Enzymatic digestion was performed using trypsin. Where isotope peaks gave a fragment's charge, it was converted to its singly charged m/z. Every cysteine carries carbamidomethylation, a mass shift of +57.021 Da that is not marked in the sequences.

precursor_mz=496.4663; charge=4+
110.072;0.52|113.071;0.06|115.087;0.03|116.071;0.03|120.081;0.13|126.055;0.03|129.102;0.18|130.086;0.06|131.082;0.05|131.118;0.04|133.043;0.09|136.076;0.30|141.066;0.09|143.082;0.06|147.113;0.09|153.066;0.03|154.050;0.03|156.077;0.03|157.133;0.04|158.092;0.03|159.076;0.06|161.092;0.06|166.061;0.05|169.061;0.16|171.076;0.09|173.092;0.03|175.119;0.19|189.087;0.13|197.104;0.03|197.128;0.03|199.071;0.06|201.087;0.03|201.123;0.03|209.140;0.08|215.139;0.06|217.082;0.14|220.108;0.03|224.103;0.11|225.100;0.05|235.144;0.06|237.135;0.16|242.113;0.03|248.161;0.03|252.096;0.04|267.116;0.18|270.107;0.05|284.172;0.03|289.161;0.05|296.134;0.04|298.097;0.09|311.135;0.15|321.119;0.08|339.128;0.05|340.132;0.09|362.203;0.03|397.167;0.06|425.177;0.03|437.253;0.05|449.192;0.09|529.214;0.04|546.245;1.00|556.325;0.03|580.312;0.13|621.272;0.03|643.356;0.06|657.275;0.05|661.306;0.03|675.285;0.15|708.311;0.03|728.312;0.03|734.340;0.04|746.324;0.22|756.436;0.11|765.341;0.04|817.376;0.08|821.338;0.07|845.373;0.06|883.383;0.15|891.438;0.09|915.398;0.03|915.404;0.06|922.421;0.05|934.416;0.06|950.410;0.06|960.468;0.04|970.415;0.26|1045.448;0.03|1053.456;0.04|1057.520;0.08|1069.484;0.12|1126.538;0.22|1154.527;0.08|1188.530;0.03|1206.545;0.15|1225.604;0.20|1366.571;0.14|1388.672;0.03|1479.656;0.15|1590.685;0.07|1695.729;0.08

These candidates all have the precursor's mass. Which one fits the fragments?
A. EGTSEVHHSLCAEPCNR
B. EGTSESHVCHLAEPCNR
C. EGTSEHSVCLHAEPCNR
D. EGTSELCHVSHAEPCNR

Option D, EGTSELCHVSHAEPCNR. Matching b and y ions: 9 for A, 9 for B, 10 for C and 14 for D.

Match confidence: firm, 99%
Assignments: 175.119: y_1 +R | 289.161: y_2 +N | 449.192: y_3 +C | 225.100: y_3++ | 546.245: y_4 +P | 675.285: y_5 +E | 746.324: y_6 +A | 883.383: y_7 +H | 970.415: y_8 +S | 1069.484: y_9 +V | 1206.545: y_10 +H | 1366.571: y_11 +C | 1479.656: y_12 +L | 1695.729: y_14 +SE | 158.092: y_1-NH3 | 529.214: y_4-NH3 | 657.275: y_5-H2O | 728.312: y_6-H2O | 1188.530: y_10-H2O | 1590.685: y_13-H2O | 169.061: b_2-H2O | 270.107: b_3-H2O | 159.076: a_2 | 161.092: int(TS-CO) | 171.076: int(TS-H2O) | 173.092: int(AE-CO) | 189.087: int(TS) | 199.071: int(SE-H2O) | 201.087: int(AE) | 209.140: int(HV-CO) | 217.082: int(SE) | 237.135: int(HV) | 296.134: int(SHA) | 298.097: int(CH) | 397.167: int(CHV) | 425.177: int(SHAE) | 110.072: immonium H | 133.043: immonium C(cam)